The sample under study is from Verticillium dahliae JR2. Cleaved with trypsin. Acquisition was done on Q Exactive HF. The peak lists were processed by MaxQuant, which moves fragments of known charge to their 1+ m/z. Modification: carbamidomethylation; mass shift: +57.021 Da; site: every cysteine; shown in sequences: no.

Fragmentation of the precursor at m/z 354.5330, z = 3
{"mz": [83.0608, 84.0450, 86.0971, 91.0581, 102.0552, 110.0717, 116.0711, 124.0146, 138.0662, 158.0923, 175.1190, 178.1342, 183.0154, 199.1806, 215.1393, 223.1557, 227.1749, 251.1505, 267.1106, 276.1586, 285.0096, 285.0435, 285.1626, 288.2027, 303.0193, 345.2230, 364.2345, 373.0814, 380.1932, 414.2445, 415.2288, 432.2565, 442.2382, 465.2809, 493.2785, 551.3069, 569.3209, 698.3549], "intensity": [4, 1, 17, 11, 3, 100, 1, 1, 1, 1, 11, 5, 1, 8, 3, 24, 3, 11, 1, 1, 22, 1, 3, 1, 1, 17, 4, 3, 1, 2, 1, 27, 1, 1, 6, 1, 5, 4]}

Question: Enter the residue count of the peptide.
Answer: Length: 9 residues.

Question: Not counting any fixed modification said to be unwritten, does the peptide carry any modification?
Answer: No, there is none to report.

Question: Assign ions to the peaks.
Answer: 175.1190 -> y1, 288.2027 -> y2, 345.2230 -> y3, 432.2565 -> y4, 569.3209 -> y5, 285.1626 -> y5 2+, 698.3549 -> y6, 251.1505 -> b2, 364.2345 -> b3, 493.2785 -> b4, 158.0923 -> y1-NH3, 414.2445 -> y4-H2O, 415.2288 -> y4-NH3, 551.3069 -> y5-H2O, 276.1586 -> y5-H2O 2+, 223.1557 -> a2, 465.2809 -> a4, 199.1806 -> int(IL-CO), 227.1749 -> int(IL), 267.1106 -> int(EH), 380.1932 -> int(LEH), 84.0450 -> immonium E-H2O, 86.0971 -> immonium L/I, 102.0552 -> immonium E, 110.0717 -> immonium H

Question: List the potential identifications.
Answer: HILEHSGIR [near certain, 99%]

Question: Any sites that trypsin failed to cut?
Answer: No site was missed.